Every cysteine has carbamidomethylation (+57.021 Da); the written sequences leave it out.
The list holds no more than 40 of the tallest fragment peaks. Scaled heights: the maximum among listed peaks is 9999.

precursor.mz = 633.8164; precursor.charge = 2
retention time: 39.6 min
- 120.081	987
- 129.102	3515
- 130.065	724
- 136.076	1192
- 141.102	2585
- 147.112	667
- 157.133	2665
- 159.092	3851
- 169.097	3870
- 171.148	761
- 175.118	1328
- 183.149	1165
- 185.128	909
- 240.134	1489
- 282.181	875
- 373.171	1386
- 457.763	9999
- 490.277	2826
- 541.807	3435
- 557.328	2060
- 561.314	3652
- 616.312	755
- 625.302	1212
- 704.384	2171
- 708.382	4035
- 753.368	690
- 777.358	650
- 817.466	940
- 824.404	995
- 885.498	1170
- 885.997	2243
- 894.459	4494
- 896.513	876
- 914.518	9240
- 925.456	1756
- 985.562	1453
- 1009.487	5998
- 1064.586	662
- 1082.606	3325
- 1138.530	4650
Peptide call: KEDWFAPAFR
Estimated confidence: 0.99
Molecular formula: C61H83N15O15
Error: -0.8 ppm
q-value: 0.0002
Precursor neutral mass: 1265.618 Da
Residues the ladder does not order: P7-F9
Annotation: 175.118: y1 | 490.277: y4 | 561.314: y5 | 708.382: y6 | 894.459: y7 | 1009.487: y8 | 1138.530: y9 | 373.171: b3 | 777.358: b6 | 240.134: b2-H2O | 625.302: p-NH3++ | 120.081: F immonium | 159.092: W immonium

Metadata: Enzyme: trypsin. The instrument in this experiment was LTQ Orbitrap Elite; ions were fragmented by HCD.